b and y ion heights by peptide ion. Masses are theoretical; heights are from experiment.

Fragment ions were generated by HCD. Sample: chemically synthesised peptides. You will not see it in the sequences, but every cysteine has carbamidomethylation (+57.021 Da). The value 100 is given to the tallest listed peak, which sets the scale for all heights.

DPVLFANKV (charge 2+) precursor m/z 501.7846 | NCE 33
118.086,6 "y1+"
213.087,83 "b2+"
246.181,34 "y2+"
312.155,100 "b3+"
360.224,37 "y3+"
425.239,26 "b4+"
431.261,43 "y4+"
443.245,4 "b8++"
444.271,4 "y8++"
572.308,8 "b5+"
578.330,76 "y5+"
643.345,7 "b6+"
691.414,69 "y6+"
790.482,21 "y7+"

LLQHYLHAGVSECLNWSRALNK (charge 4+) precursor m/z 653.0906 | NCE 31
147.113,50 "y1+"
227.175,43 "b2+"
261.156,36 "y2+"
355.234,11 "b3+"
374.240,7 "y3+"
437.748,14 "y7++"
445.277,7 "y4+"
453.253,71 "b7++"
488.772,29 "b8++"
492.293,11 "b4+"
494.770,14 "y8++"
517.283,46 "b9++"
566.817,32 "b10++"
601.378,7 "y5+"
610.333,14 "b11++"
614.641,25 "y16+++"
631.327,25 "y10++"
641.317,7 "b16+++"
652.335,7 "y17+++"
655.356,21 "b5+"
674.854,32 "b12++"
688.410,50 "y6+"
695.848,14 "y11++"
706.690,18 "y18+++"
722.362,7 "b18+++"
739.364,86 "y12++"
746.041,21 "b19+++"
752.376,100 "y19+++"
754.869,43 "b13++"
768.440,39 "b6+"
788.899,21 "y13++"
795.062,36 "y20+++"
811.411,11 "b14++"
817.409,93 "y14++"
821.750,7 "b21+++"
832.757,29 "y21+++"
852.928,79 "y15++"
868.433,21 "b15++"
874.489,39 "y7+"
905.499,14 "b7+"
921.457,43 "y16++"
977.999,25 "y17++"
988.532,43 "y8+"
1059.531,29 "y18++"
1101.616,14 "y9+"
1132.626,7 "b10+"
1261.647,7 "y10+"
1477.722,7 "y12+"

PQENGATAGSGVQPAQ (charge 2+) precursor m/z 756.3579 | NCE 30
147.076,35 "y1+"
218.114,22 "y2+"
226.119,7 "b2+"
315.166,100 "y3+"
355.161,7 "b3+"
443.225,7 "y4+"
469.204,6 "b4+"
526.226,3 "b5+"
597.263,6 "b6+"
698.310,5 "b7+"
769.348,5 "b8+"
814.405,2 "y9+"
826.369,3 "b9+"
913.401,3 "b10+"
970.422,5 "b11+"
1069.491,5 "b12+"
1197.549,13 "b13+"

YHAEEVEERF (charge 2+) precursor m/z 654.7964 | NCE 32
166.086,1 "y1+"
301.130,66 "b2+"
322.187,4 "y2+"
372.167,13 "b3+"
451.230,12 "y3+"
501.209,3 "b4+"
573.265,33 "y9++"
580.273,5 "y4+"
630.252,3 "b5+"
679.341,7 "y5+"
729.320,1 "b6+"
808.384,12 "y6+"
937.426,28 "y7+"
1008.463,100 "y8+"
1145.522,2 "y9+"

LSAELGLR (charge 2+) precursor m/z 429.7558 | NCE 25
175.119,4 "y1+"
201.123,37 "b2+"
272.160,2 "b3+"
288.203,2 "y2+"
329.698,3 "y6++"
345.224,24 "y3+"
373.214,4 "y7++"
401.203,7 "b4+"
458.309,32 "y4+"
514.287,1 "b5+"
587.351,29 "y5+"
658.388,100 "y6+"
745.420,90 "y7+"

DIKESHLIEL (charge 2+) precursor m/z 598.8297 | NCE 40
132.102,31 "y1+"
229.118,9 "b2+"
261.145,11 "y2+"
355.677,72 "b6++"
357.213,12 "b3+"
374.229,3 "y3+"
412.219,6 "b7++"
486.256,22 "b4+"
573.288,12 "b5+"
710.347,100 "b6+"
823.431,34 "b7+"
968.541,8 "y8+"

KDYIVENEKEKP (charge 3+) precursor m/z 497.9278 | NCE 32
116.071,100 "y1+"
187.108,1 "y3++"
204.100,2 "b3++"
244.129,16 "b2+"
244.166,9 "y2+"
251.155,2 "y4++"
315.676,1 "y5++"
372.698,7 "y6++"
373.208,6 "y3+"
407.193,8 "b3+"
437.219,4 "y7++"
486.753,8 "y8++"
501.303,8 "y4+"
520.277,24 "b4+"
543.295,8 "y9++"
619.345,14 "b5+"
624.809,11 "b10++"
630.346,4 "y5+"
682.341,11 "y11++"
688.856,12 "b11++"
744.389,9 "y6+"
748.388,6 "b6+"
862.430,3 "b7+"
873.431,8 "y7+"
972.500,7 "y8+"
991.473,2 "b8+"
1085.584,2 "y9+"
1119.568,2 "b9+"
1248.611,3 "b10+"

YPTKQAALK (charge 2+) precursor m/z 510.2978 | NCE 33
147.113,25 "y1+"
260.197,8 "y2+"
261.123,8 "b2+"
329.716,2 "y6++"
331.234,4 "y3+"
362.171,3 "b3+"
380.240,6 "y7++"
380.703,1 "b7++"
402.271,7 "y4+"
428.766,100 "y8++"
437.245,1 "b8++"
490.266,2 "b4+"
530.330,11 "y5+"
618.325,1 "b5+"
658.425,20 "y6+"
689.362,4 "b6+"
759.472,43 "y7+"
856.525,22 "y8+"
873.483,7 "b8+"

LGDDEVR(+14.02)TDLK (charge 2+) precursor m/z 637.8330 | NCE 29
147.113,22 "y1+"
171.113,6 "b2+"
260.197,76 "y2+"
286.140,6 "b3+"
401.167,6 "b4+"
476.271,3 "y4+"
495.267,13 "y8++"
508.238,8 "b9++"
552.780,14 "y9++"
581.291,23 "y10++"
646.388,6 "y5+"
745.457,11 "y6+"
799.394,2 "b7+"
874.499,7 "y7+"
989.526,3 "y8+"
1015.469,100 "b9+"
1104.553,9 "y9+"
1128.553,20 "b10+"
1161.575,14 "y10+"

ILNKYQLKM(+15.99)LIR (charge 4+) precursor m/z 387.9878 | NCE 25
175.119,5 "y1+"
227.175,6 "b2+"
274.665,2 "y4++"
288.203,3 "y2+"
338.712,3 "y5++"
395.254,4 "y6++"
401.287,7 "y3+"
403.578,4 "y9+++"
441.592,63 "y10+++"
459.284,3 "y7++"
479.287,100 "y11+++"
540.815,28 "y8++"
548.323,13 "y4+"
604.863,34 "y9++"
661.884,28 "y10++"
676.417,4 "y5+"
760.435,2 "b6+"
789.502,3 "y6+"
917.560,2 "y7+"
1080.623,2 "y8+"